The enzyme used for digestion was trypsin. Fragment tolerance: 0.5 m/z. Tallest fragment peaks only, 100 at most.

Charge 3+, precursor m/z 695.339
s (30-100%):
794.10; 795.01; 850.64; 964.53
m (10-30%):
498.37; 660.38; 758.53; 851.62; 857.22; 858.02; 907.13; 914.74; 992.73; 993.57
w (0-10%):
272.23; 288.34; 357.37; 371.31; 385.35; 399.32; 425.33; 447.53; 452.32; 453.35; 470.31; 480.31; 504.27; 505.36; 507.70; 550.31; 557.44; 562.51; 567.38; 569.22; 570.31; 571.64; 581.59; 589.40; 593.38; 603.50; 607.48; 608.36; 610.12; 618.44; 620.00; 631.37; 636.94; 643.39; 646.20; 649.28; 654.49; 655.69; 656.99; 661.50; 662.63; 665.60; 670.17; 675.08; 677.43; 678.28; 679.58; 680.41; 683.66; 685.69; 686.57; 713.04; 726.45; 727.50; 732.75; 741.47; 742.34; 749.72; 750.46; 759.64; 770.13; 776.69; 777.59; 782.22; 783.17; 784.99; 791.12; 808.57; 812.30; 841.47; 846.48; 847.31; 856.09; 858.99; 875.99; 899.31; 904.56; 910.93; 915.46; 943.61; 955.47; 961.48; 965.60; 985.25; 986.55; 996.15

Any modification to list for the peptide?
No modification to report.

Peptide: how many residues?
Length: 19 residues.

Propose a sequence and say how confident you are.
VGDLLAQDSSHDWGVSELR
P(correct): 0.99

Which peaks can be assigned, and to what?
794.10,y14 2+
850.64,y15 2+
964.53,y17 2+
758.53,y13 2+
660.38,y6
907.13,y16 2+
498.37,b5
504.27,y4
846.48,y7
661.50,y6 13C
272.23,b3
961.48,y8
986.55,b10
505.36,y4 13C

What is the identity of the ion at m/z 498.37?
What appears at m/z 498.37 is b5, namely the first 5 residues (VGDLL), charge 1+.